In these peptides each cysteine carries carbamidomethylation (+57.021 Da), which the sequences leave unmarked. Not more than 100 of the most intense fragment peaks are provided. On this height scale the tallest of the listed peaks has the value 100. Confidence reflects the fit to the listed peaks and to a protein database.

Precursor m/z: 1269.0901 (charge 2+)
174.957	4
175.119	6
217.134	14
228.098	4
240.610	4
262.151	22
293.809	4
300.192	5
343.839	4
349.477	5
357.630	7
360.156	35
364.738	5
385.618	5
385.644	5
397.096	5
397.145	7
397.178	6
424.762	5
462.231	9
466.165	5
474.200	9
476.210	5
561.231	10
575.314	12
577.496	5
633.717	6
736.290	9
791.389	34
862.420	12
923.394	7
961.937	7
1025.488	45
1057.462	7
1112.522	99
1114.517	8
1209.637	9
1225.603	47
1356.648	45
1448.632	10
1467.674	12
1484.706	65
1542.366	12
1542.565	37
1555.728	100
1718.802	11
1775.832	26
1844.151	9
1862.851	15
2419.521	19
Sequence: SLPFDDSGYAQMLSYASELAESR, 90%
Mods: none | Chemical formula: C110H165N27O40S | Calculated mass: 2536.1428 Da | Intensity explained: 69% | Measured neutral mass: 2536.166 Da | Residues whose order the peaks leave open: S1-D6, S17-E18, A20-E21
Peak identities: y14+ at 1555.73 | y10+ at 1112.52 | y13+ at 1484.71 | y11+ at 1225.60 | y9+ at 1025.49 | y12+ at 1356.65 | int PFD at 360.16 | y7+ at 791.39 | y16+ at 1775.83 | y2+ at 262.15 | y17+ at 1862.85 | y5+ at 575.31 | y13-NH3+ at 1467.67 | y8+ at 862.42 | y15+ at 1718.80 | y4+ at 462.23 | y1+ at 175.12

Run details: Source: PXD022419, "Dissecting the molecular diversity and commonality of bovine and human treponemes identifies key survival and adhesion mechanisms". The enzyme used for digestion was trypsin. Source instrument: Q Exactive.